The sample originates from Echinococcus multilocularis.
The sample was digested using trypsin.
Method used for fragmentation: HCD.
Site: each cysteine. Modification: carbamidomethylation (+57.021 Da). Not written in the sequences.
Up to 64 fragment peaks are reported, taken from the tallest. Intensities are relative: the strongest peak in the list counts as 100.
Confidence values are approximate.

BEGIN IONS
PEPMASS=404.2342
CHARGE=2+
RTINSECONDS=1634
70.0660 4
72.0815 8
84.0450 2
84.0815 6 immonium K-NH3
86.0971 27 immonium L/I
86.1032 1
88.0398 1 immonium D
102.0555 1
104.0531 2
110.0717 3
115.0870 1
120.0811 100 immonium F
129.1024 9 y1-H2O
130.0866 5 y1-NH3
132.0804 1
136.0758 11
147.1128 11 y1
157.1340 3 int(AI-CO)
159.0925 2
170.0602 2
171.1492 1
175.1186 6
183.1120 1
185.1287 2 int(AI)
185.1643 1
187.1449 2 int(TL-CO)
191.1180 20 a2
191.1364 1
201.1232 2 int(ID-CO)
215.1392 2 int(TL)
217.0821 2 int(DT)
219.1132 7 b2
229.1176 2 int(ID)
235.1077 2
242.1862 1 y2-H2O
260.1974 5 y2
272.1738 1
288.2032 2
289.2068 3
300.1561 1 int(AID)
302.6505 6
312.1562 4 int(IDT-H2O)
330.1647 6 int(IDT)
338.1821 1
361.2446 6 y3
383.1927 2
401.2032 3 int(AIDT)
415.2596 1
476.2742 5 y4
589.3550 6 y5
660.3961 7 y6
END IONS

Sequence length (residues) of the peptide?
Residue count: 7.

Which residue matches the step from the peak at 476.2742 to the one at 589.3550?
Subtraction gives 113.0808, which matches the residue mass of leucine or isoleucine (L/I) (113.0841).

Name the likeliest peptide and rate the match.
FAIDTLK (99%)

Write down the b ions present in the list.
b2.

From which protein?
PRKCA-binding protein (A0A068Y3A5), residues 218 to 224.

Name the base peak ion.
Identity of m/z 120.0811: immonium F - the immonium ion of phenylalanine.

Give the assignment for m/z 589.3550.
The ion y5 gives the peak at m/z 589.3550; it corresponds to the last 5 residues (IDTLK), charge 1+.